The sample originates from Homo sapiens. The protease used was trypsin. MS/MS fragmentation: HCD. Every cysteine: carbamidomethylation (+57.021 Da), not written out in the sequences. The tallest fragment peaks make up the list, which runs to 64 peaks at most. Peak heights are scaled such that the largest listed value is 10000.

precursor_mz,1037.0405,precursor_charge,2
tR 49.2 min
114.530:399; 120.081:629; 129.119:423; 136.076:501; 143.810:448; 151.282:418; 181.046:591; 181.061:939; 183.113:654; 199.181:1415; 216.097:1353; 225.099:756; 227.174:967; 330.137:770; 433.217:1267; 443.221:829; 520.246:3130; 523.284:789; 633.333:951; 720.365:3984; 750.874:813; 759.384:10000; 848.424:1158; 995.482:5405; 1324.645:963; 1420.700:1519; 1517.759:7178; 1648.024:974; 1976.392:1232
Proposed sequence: LLSQNPPSQIFQSLSGNSR
Certainty: 99%
Other possibilities: none close
Mods: none; Formula: C89H145N27O30; Calculated monoisotopic mass: 2072.0651 Da; Explained intensity: 84%; Bond coverage: 9 of 18; Protein match: Carbonic anhydrase-related protein 11 (CA11, O75493); Organism: Homo sapiens
Marked peaks: 433.22: y4, 520.25: y5, 633.33: y6, 720.37: y7, 848.42: y8, 995.48: y9, 1420.70: y13, 1517.76: y14, 759.38: y14^2, 227.17: b2, 750.87: y14-17^2, 199.18: a2, 216.10: internal-SQ, 330.14: internal-SQN, 443.22: internal-LSQN, 523.28: internal-PPSQI, 120.08: imm F